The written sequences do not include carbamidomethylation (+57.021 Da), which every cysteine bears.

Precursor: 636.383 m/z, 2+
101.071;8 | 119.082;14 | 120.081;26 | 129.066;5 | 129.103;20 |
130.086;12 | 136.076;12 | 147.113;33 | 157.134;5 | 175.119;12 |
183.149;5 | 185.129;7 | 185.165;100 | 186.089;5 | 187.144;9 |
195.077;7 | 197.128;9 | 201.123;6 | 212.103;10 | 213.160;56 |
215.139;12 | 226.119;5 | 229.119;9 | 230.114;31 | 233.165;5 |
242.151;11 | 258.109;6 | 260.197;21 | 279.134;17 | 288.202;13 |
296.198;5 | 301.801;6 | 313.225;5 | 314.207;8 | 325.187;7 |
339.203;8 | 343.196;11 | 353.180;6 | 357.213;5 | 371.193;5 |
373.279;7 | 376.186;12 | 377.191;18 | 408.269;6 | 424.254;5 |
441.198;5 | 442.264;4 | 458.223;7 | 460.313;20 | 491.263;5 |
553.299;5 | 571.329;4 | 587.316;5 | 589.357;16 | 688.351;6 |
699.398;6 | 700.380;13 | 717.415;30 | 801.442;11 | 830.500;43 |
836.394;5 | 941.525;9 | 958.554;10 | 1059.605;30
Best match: VLTQLQESLLK - 99%
Theoretical neutral mass: 1270.7497 Da; Bond coverage: 9 of 10; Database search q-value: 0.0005; Protein's organism: Mus musculus; Observed mass: 1270.751 Da; Peptide ends: one end was not made by the enzyme; Residues whose order the peaks leave open: V1-L2
Peak identities: [(101.071, "imm. Q"), (129.103, "y1-H2O"), (130.086, "y1-NH3"), (147.113, "y1"), (185.165, "a2"), (187.144, "int. LT-CO"), (197.128, "int. LT-H2O"), (201.123, "int. SL"), (212.103, "int. TQ-H2O"), (213.160, "b2"), (215.139, "int. LT"), (230.114, "int. TQ"), (242.151, "int. QL"), (258.109, "int. QE"), (260.197, "y2"), (296.198, "b3-H2O"), (314.207, "b3"), (325.187, "int. LTQ-H2O"), (343.196, "int. LTQ"), (353.180, "int. LQE-H2O"), (371.193, "int. LQE"), (373.279, "y3"), (424.254, "b4-H2O"), (442.264, "b4"), (458.223, "int. LQES"), (460.313, "y4"), (589.357, "y5"), (699.398, "y6-H2O"), (700.380, "y6-NH3"), (717.415, "y6"), (830.500, "y7"), (941.525, "y8-NH3"), (958.554, "y8"), (1059.605, "y9")]

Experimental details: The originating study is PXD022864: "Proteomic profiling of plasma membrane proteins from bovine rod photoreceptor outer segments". Organisms in this study: Bos taurus and Mus musculus. Sample details: material: retina serial section; section number: 3. Digested with trypsin. Precursors were fragmented using HCD; instrument: Q Exactive HF.